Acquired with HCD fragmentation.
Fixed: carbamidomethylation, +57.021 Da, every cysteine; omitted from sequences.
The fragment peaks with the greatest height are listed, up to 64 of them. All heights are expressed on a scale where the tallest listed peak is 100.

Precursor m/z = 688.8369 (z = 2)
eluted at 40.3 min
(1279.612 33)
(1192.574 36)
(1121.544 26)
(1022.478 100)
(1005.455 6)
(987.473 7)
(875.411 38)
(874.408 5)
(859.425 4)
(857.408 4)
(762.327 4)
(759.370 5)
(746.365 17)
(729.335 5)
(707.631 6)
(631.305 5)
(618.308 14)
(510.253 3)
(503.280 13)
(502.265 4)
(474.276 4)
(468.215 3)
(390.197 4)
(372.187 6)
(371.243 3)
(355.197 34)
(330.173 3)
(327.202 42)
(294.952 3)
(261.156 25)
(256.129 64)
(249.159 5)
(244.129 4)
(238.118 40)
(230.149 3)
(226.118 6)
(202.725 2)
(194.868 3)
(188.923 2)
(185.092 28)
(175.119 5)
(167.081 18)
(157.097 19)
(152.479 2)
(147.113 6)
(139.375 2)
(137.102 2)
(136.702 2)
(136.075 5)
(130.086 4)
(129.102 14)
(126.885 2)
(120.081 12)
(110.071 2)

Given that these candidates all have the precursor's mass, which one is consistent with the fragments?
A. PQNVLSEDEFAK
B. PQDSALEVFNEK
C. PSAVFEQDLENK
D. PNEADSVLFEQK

Best fit: C

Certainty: 99%
Matched peaks: 147.11 y1, 261.16 y2, 390.20 y3, 503.28 y4, 618.31 y5, 746.37 y6, 875.41 y7, 1022.48 y8, 1121.54 y9, 1192.57 y10, 1279.61 y11, 185.09 b2, 256.13 b3, 355.20 b4, 502.27 b5, 631.31 b6, 759.37 b7, 987.47 b9, 129.10 y1-H2O, 130.09 y1-NH3, 244.13 y2-NH3, 372.19 y3-H2O, 729.34 y6-NH3, 1005.46 y8-NH3, 167.08 b2-H2O, 238.12 b3-H2O, 157.10 a2, 327.20 a4, 120.08 imm. F